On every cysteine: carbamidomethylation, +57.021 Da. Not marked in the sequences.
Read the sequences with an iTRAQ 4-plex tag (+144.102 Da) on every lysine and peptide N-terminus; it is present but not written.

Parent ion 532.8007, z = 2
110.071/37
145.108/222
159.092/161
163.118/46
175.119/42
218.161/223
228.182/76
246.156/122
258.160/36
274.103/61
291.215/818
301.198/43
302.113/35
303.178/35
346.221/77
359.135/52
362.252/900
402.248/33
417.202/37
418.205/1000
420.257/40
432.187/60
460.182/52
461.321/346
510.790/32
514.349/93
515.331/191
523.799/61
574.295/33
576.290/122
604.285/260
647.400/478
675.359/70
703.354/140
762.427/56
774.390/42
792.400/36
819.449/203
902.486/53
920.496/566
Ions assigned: 291.22 is y1 +K; 362.25 is y2 +A; 461.32 is y3 +V; 647.40 is y4 +W; 762.43 is y5 +D; 819.45 is y6 +G; 246.16 is b1 +T; 303.18 is b2 +G; 418.21 is b3 +D; 604.29 is b4 +W; 703.35 is b5 +V; 774.39 is b6 +A; 218.16 is a1; 576.29 is a4; 675.36 is a5; 523.80 is prec-H2O 2+; 302.11 is internal-DW; 359.14 is internal-GDW; 159.09 is imm W; 145.11 is intact tag
ID: TGDWVAK [99%]
PTMs: only the fixed ones
Molecular formula: C43[13C]6H77N11[15N]2O13
Monoisotopic mass: 1063.5906 Da
Share of listed intensity explained: 76%
Backbone bonds with an ion: 6 of 6
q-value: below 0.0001
Observed mass: 1063.587 Da

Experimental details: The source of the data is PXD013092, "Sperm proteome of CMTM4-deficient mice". The material is from Mus musculus. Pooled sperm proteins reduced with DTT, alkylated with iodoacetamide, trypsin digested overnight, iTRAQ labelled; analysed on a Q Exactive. The sample: material: sperm; itraq mix: Cmtm4 knockout and wild type. The protease used was trypsin. Recorded on Q Exactive.